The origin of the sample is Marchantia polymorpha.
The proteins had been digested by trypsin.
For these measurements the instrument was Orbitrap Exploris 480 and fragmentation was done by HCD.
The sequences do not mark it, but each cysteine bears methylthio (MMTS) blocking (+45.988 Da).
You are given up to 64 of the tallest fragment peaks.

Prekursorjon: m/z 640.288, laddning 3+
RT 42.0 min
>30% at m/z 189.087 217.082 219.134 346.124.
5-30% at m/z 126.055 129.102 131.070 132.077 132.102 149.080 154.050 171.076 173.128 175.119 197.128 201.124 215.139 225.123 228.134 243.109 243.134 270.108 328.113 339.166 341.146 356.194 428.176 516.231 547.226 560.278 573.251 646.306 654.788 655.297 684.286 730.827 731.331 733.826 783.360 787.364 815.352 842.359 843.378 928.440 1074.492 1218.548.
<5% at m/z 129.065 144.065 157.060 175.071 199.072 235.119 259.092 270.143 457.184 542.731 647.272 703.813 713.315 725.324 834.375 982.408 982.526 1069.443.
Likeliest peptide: SEELNQGSGPHHPGDASSL
Probability: 99%
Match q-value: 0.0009
Neutral mass: 1917.842 Da
Termini: one end was not made by the enzyme
Order taken from the database: S1-E2, G7-S8, G9-H11, P13-S17
Explained peaks: y1 132.102; y2 219.134; y7 646.306; y8 783.360; y11 1074.492; y13 1218.548; y15++ 730.827; y16++ 787.364; b2 217.082; b3 346.124; b5 573.251; y2-H2O 201.124; y17-NH3++ 843.378; b2-H2O 199.072; b3-H2O 328.113; b6-NH3 684.286; b10-NH3 982.408; b17-NH3++ 842.359; a2 189.087; int(SS-H2O) 157.060; int(SS) 175.071; int(EL-CO) 215.139; int(EL-H2O) 225.123; int(LN) 228.134; int(PH) 235.119; int(NQ) 243.109; int(EL) 243.134; int(EE) 259.092; int(PGD) 270.108; int(PGDA) 341.146; int(LNQ) 356.194; int(PGDAS) 428.176; y15++ isotope 731.331